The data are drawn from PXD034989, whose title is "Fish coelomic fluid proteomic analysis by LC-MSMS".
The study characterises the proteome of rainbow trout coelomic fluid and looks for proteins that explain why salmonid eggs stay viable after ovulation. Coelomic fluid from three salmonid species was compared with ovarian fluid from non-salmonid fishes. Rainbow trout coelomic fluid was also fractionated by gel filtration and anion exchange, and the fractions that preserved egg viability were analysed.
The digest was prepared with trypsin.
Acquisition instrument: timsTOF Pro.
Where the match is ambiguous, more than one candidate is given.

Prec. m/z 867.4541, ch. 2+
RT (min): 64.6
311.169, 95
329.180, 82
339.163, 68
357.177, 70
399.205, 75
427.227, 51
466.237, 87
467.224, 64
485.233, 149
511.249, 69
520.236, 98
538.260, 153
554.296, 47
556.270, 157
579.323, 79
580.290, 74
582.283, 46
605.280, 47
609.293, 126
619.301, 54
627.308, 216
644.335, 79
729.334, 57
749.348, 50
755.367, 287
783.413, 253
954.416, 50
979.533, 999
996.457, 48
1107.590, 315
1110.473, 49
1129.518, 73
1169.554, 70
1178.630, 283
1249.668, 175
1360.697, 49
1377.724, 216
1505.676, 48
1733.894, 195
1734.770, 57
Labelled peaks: 466.24 -> y3 +QYR | 579.32 -> y4 +L | 783.41 -> y6 +GF | 979.53 -> y8 +PV | 1107.59 -> y9 +Q | 554.30 -> y9(2+) | 1178.63 -> y10 +A | 1249.67 -> y11 +A | 1377.72 -> y12 +Q | 357.18 -> b4 | 485.23 -> b5 +Q | 556.27 -> b6 +A | 627.31 -> b7 +A | 755.37 -> b8 +Q | 1360.70 -> y12-NH3 | 339.16 -> b4-H2O | 467.22 -> b5-H2O | 538.26 -> b6-H2O | 609.29 -> b7-H2O | 329.18 -> a4 | 1733.89 -> precursor
Top hit: EAGVQAAQPVGFLQYR (firm, 99%)
Calculated monoisotopic mass: 1732.8897 Da
Share of listed intensity explained: 77%
Bond coverage: 8 of 15
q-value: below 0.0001